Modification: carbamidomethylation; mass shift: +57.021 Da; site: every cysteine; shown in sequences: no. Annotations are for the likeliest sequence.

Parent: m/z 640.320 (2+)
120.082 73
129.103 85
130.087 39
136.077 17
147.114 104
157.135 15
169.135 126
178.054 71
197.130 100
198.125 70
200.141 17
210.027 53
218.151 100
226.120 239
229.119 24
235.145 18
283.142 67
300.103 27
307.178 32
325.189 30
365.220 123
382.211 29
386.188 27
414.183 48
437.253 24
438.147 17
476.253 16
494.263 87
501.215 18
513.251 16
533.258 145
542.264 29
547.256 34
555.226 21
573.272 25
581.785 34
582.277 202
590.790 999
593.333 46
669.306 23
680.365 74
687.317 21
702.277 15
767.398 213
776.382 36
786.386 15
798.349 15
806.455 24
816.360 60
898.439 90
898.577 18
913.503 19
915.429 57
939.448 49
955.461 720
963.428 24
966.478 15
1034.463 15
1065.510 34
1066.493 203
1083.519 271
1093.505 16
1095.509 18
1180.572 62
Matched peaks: [(147.11, "y1 +K"), (218.15, "y2 +A"), (365.22, "y3 +F"), (494.26, "y4 +E"), (593.33, "y5 +V"), (680.37, "y6 +S"), (767.40, "y7 +S"), (898.44, "y8 +M"), (955.46, "y9 +G"), (1083.52, "y10 +Q"), (542.26, "y10(2+)"), (1180.57, "y11 +P"), (590.79, "y11(2+)"), (197.13, "b2 +VP"), (325.19, "b3 +Q"), (382.21, "b4 +G"), (513.25, "b5 +M"), (687.32, "b7 +SS"), (786.39, "b8 +V"), (915.43, "b9 +E"), (129.10, "y1-H2O"), (130.09, "y1-NH3"), (200.14, "y2-H2O"), (476.25, "y4-H2O"), (1065.51, "y10-H2O"), (1066.49, "y10-NH3"), (533.26, "y10-H2O(2+)"), (581.79, "y11-H2O(2+)"), (307.18, "b3-H2O"), (582.28, "b6-H2O"), (669.31, "b7-H2O"), (169.14, "a2"), (198.13, "PQ-CO internal"), (226.12, "PQ internal"), (229.12, "VE internal"), (283.14, "PQG internal"), (414.18, "PQGM internal"), (501.22, "PQGMS internal"), (120.08, "Imm-F")]
Putative IDs:
* VPQGMSSVEFAK (99%)
Elemental formula: C56H90N14O18S
Cleavages seen: 11 of 11
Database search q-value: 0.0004
Protein match: LL-diaminopimelate aminotransferase (dapC, Q1Q3U7)
Protein positions: 326-337
Measured neutral mass: 1278.625 Da

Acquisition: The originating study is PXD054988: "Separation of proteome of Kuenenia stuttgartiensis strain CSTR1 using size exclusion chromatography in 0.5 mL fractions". Species sampled: Candidatus Kuenenia stuttgartensis. Experimental condition: run type: fraction series; strain: CSTR1; material: cell extract; extract: size exclusion fraction F18 (0.5 mL); fraction: F18. The digestion used trypsin. Recorded with HCD fragmentation (instrument: Orbitrap Fusion).